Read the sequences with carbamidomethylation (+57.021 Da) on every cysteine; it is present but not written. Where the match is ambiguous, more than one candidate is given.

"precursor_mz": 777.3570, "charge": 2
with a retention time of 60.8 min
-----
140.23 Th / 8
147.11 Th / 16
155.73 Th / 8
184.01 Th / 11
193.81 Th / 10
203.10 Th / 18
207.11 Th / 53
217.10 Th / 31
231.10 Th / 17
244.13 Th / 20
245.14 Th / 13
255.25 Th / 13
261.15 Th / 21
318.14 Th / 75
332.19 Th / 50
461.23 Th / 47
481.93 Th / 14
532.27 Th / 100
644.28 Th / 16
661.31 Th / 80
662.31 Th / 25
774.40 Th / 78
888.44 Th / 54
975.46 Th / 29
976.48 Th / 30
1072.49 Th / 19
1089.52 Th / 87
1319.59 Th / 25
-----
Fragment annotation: 147.11 = y1 +K, 261.15 = y2 +N, 332.19 = y3 +A, 461.23 = y4 +E, 532.27 = y5 +A, 661.31 = y6 +E, 774.40 = y7 +L, 888.44 = y8 +N, 975.46 = y9 +S, 1089.52 = y10 +N, 1319.59 = y12 +TE, 244.13 = y2-NH3, 644.28 = y6-NH3, 1072.49 = y10-NH3, 217.10 = b2-H2O, 318.14 = b3-H2O, 207.11 = a2, 203.10 = internal TE-CO, 231.10 = internal TE
Candidate peptides:
1. FSTENSNLEAEANK 0.99
Modified residues: none | Monoisotopic mass: 1552.7005 Da | Bond coverage: 11 of 13 | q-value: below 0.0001 | From protein: Uncharacterized protein (B9G79_08700, A0A1Z3N861) | Residues: 130-143

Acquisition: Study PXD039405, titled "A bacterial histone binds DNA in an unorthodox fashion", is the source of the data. Sample conditions: organism: Bdellovibrio bacteriovorus; material: cells; extract: whole cell extract; method: Q Exactive, HCD, 120 min gradient. Peptides were generated by digestion with trypsin. Fragmentation was carried out by HCD.